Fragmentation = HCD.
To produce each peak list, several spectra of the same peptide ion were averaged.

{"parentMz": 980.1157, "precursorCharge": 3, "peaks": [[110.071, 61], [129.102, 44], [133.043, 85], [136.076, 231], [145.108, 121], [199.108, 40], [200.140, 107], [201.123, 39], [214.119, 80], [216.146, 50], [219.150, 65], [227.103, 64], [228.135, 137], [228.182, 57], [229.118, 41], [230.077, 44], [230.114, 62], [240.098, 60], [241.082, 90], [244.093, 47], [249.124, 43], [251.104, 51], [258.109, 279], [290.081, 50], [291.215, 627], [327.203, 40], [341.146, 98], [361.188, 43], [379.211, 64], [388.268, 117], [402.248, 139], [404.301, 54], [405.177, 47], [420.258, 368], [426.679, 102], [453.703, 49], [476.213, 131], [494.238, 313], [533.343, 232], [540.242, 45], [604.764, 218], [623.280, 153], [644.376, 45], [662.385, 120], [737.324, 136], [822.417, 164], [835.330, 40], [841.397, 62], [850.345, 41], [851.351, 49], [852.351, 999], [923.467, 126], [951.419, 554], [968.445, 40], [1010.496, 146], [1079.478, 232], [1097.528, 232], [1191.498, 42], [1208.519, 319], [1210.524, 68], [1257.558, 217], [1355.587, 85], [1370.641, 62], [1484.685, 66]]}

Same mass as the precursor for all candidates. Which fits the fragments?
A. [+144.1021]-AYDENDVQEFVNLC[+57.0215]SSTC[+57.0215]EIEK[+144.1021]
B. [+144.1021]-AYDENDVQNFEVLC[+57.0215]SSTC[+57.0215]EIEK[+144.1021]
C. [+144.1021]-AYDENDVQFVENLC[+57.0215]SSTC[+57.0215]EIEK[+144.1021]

A, which is [+144.1021]-AYDENDVQEFVNLC[+57.0215]SSTC[+57.0215]EIEK[+144.1021].

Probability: 99%
Fragment matches: 133.043 [imm C(cam)] | 136.076 [imm Y] | 145.108 [intact tag] | 200.140 [int(VQ-CO)] | 214.119 [int(VN)] | 216.146 [b1] | 228.135 [int(VQ)] | 230.077 [int(ND)] | 230.114 [int(QE-CO)] | 240.098 [int(QE-H2O)] | 244.093 [int(EN)] | 258.109 [int(QE)] | 290.081 [int(C[+57.0215]E)] | 291.215 [y1] | 327.203 [int(VNL)] | 361.188 [int(FVN)] | 379.211 [b2] | 402.248 [y2-H2O] | 405.177 [int(QEF)] | 420.258 [y2] | 494.238 [b3] | 533.343 [y3] | 623.280 [b4] | 644.376 [y4-H2O] | 662.385 [y4] | 737.324 [b5] | 822.417 [y5] | 835.330 [b6-NH3] | 852.351 [b6] | 923.467 [y6] | 951.419 [b7] | 1010.496 [y7] | 1079.478 [b8] | 1097.528 [y8] | 1191.498 [b9-NH3] | 1208.519 [b9] | 1257.558 [y9] | 1355.587 [b10] | 1370.641 [y10] | 1484.685 [y11]